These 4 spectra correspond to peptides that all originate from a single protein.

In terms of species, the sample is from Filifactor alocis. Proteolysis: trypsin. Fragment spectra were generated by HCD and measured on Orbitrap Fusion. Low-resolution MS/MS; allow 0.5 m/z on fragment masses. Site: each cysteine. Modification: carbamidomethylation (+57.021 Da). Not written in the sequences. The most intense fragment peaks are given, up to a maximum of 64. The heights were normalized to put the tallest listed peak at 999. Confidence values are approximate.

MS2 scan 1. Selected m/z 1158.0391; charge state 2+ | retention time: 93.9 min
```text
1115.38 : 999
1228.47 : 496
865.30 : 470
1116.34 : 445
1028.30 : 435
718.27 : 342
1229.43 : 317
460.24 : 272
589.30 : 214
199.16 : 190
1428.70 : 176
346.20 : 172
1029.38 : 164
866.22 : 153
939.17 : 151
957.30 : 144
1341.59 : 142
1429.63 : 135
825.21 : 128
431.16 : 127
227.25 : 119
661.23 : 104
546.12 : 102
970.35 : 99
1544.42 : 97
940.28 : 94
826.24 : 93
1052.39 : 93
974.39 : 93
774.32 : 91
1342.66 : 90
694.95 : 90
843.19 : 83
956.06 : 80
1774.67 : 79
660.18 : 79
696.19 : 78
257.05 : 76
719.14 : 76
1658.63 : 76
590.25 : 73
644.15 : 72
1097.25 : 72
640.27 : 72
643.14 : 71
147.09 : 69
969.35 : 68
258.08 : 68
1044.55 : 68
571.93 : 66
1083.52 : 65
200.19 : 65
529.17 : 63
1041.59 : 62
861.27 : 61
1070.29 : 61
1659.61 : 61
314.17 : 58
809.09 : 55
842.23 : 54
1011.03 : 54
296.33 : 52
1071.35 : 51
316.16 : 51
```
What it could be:
- LISNNDDDSLLSYFEENAQK: 99%
Ions assigned: 147.09 is y1+; 346.20 is y3+; 460.24 is y4+; 589.30 is y5+; 718.27 is y6+; 865.30 is y7+; 1028.30 is y8+; 1115.38 is y9+; 1228.47 is y10+; 1341.59 is y11+; 1428.70 is y12+; 1658.63 is y14+; 227.25 is b2+; 314.17 is b3+; 974.39 is b9+; 257.05 is y2-H2O+; 296.33 is b3-H2O+; 640.27 is b6-NH3+; 957.30 is b9-NH3+; 1070.29 is b10-NH3+; 199.16 is a2+; 590.25 is y5+ isotope; 719.14 is y6+ isotope; 866.22 is y7+ isotope; 1029.38 is y8+ isotope; 1071.35 is b10-NH3+ isotope; 1116.34 is y9+ isotope; 1229.43 is y10+ isotope; 1342.66 is y11+ isotope; 1429.63 is y12+ isotope; 1659.61 is y14+ isotope

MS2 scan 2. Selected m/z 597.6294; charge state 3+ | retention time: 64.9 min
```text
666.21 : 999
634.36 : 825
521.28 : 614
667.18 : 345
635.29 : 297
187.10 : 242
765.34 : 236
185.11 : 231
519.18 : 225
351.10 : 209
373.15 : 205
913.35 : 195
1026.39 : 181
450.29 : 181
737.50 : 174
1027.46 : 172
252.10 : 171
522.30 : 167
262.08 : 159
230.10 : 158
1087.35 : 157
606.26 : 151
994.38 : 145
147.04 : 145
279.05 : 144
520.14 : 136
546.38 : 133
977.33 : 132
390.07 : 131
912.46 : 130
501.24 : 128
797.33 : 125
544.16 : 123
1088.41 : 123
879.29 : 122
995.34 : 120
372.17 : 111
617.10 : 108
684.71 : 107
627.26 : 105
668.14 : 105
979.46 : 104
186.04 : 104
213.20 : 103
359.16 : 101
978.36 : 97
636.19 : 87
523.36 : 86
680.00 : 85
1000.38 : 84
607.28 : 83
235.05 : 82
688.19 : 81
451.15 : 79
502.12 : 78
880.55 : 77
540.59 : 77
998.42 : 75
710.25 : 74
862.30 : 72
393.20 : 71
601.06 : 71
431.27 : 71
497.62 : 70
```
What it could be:
- NHVVALYDNVFEQDK: 99%
Ions assigned: 147.04 is y1+; 262.08 is y2+; 390.07 is y3+; 519.18 is y4+; 666.21 is y5+; 765.34 is y6+; 879.29 is y7+; 994.38 is y8+; 497.62 is y8++; 252.10 is b2+; 351.10 is b3+; 450.29 is b4+; 521.28 is b5+; 634.36 is b6+; 797.33 is b7+; 912.46 is b8+; 1026.39 is b9+; 372.17 is y3-H2O+; 373.15 is y3-NH3+; 862.30 is y7-NH3+; 431.27 is y7-H2O++; 977.33 is y8-NH3+; 235.05 is b2-NH3+; 998.42 is a9+; 522.30 is b5+ isotope; 635.29 is b6+ isotope; 667.18 is y5+ isotope; 978.36 is y8-NH3+ isotope

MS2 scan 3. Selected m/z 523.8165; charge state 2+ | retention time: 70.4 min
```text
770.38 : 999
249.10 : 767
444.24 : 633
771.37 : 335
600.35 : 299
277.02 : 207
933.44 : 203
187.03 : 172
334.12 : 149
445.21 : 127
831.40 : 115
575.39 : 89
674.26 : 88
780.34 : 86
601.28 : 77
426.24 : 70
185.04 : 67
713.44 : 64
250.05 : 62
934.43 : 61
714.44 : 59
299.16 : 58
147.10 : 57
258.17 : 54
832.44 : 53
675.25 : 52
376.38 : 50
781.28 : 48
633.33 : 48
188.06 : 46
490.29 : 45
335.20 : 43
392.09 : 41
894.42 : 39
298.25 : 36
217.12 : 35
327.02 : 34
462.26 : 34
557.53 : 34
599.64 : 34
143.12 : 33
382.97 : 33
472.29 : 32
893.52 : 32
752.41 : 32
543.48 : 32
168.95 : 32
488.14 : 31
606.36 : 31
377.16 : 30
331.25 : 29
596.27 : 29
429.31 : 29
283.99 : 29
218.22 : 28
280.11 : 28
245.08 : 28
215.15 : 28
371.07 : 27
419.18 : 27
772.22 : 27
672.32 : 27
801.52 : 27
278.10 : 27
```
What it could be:
- LYGLGVPSIK: 99%
Ions assigned: 147.10 is y1+; 444.24 is y4+; 600.35 is y6+; 713.44 is y7+; 770.38 is y8+; 933.44 is y9+; 277.02 is b2+; 334.12 is b3+; 426.24 is y4-H2O+; 752.41 is y8-H2O+; 249.10 is a2+; 419.18 is a4+; 575.39 is a6+; 672.32 is a7+; 445.21 is y4+ isotope; 601.28 is y6+ isotope; 771.37 is y8+ isotope; 934.43 is y9+ isotope

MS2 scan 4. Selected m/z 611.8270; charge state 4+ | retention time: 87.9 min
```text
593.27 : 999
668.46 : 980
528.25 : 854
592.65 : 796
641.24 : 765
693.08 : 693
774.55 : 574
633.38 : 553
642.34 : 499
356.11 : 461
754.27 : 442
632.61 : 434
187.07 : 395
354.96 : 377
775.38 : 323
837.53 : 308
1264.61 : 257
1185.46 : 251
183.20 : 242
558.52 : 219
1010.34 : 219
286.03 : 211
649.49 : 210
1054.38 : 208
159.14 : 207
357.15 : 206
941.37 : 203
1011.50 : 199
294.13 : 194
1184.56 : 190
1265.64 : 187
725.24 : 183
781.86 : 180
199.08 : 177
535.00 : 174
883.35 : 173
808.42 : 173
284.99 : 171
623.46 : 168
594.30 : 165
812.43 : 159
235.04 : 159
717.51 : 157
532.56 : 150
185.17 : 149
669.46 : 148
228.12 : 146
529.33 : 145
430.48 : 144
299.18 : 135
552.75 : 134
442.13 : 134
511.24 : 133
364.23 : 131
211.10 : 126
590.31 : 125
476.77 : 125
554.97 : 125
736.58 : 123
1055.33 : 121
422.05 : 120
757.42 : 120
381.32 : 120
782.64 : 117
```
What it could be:
- NHEFLIQNIAPIIEHFPHFK: 99%
Ions assigned: 294.13 is y2+; 528.25 is y4+; 812.43 is y6+; 941.37 is y7+; 1054.38 is y8+; 1264.61 is y10+; 632.61 is y10++; 668.46 is y11++; 781.86 is y13++; 641.24 is b5+; 754.27 is b6+; 442.13 is b7++; 511.24 is y4-NH3+; 235.04 is b2-NH3+; 529.33 is y4+ isotope; 1055.33 is y8+ isotope; 1265.64 is y10+ isotope

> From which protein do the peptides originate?
Glycosyltransferase, group 1 family protein (HMPREF0389_01549, D6GTW0).

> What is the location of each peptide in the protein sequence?
LYGLGVPSIK (169-178), NHVVALYDNVFEQDK (198-212), NHEFLIQNIAPIIEHFPHFK (213-232), LISNNDDDSLLSYFEENAQK (345-364).

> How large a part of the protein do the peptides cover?
Of the 391 residues in the protein, the peptides cover 65, or 17%.